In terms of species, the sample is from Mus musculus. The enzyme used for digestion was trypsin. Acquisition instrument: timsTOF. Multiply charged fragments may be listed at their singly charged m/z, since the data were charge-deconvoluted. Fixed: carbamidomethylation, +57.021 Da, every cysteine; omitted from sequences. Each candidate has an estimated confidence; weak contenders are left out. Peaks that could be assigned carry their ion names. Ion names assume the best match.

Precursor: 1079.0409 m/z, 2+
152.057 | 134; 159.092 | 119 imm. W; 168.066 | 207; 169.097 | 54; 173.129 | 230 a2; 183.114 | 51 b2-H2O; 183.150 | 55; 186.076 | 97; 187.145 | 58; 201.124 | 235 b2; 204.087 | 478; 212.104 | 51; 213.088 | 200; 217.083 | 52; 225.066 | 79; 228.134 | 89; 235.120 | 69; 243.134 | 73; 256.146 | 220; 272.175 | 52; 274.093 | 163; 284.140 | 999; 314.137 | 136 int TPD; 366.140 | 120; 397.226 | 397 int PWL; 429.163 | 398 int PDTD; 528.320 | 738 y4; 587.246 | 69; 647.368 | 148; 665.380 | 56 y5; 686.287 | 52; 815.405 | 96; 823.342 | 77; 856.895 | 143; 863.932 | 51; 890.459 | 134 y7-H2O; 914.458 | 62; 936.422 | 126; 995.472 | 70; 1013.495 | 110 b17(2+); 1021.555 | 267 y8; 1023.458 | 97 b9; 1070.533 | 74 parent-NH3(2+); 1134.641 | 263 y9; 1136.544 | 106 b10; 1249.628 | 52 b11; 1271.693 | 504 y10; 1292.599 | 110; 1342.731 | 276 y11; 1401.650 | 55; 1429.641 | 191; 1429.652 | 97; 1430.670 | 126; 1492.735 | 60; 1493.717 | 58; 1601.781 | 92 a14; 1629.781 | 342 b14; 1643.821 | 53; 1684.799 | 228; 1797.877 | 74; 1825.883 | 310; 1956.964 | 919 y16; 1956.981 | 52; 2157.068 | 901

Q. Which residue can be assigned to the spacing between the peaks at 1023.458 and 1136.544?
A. A difference of 113.086 is observed; it matches leucine or isoleucine (L/I), residue mass 113.084.

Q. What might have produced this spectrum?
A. VTPDTDWAHLLQDHPWLL (very high, 99%)

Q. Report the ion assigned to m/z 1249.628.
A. The identity of the m/z 1249.628 peak is b11: the first 11 residues (VTPDTDWAHLL), charge 1+.

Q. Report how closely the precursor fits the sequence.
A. The m/z calculates to 1079.0418, so the error is -0.9 ppm.

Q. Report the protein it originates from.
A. ATP-citrate synthase (Acly, Q91V92), residues 34 to 51.